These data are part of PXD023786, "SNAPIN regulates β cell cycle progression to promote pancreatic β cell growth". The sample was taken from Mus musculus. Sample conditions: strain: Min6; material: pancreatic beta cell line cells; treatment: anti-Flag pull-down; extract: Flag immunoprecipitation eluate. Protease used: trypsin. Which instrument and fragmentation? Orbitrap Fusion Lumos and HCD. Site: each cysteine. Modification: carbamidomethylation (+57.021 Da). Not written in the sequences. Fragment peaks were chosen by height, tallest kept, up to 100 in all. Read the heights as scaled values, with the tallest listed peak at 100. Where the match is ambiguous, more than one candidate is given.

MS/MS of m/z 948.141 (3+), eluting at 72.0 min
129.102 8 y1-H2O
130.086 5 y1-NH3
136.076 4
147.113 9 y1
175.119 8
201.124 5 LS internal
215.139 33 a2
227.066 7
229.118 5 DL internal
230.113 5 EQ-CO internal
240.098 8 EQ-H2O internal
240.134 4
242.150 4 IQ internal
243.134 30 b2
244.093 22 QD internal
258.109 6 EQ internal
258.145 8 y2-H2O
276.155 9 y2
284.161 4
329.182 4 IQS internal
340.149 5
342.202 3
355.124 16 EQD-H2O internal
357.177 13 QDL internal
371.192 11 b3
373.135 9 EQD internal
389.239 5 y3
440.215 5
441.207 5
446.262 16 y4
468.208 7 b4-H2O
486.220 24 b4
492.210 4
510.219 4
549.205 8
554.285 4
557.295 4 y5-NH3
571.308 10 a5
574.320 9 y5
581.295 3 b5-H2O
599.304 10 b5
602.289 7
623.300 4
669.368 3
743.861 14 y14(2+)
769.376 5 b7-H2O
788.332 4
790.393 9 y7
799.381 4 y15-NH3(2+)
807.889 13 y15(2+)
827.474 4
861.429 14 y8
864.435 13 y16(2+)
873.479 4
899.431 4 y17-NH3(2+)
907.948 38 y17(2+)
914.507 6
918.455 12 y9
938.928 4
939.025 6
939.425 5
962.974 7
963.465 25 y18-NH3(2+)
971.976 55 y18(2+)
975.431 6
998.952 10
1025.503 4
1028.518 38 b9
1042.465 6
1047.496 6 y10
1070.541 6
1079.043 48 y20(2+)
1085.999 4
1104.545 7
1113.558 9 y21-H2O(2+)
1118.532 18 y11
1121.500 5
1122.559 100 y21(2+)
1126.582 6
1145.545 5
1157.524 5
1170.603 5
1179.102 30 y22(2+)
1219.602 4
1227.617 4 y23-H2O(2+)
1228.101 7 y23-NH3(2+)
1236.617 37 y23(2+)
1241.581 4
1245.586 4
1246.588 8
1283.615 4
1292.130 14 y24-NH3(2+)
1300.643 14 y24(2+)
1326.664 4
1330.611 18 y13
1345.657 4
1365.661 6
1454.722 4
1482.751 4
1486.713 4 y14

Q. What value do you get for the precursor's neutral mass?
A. M = (m/z − 1.00728) × 3 = 2841.401 Da.

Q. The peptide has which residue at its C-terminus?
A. Lysine, symbol K.

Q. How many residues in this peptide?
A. Peptide length = 26 residues.

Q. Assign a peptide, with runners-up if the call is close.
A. LEQDLSTIQSIQRPDAEGASEQGLEK (very high, 99%)

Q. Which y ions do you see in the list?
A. y1, y2, y3, y4, y5, y7, y8, y9, y10, y11, y13, y14, y15, y16, y17, y18, y20, y21, y22, y23 and y24.

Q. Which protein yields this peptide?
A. Protein CASP (Cux1, P70403), residues 445 to 470.

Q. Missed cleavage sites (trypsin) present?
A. There are none.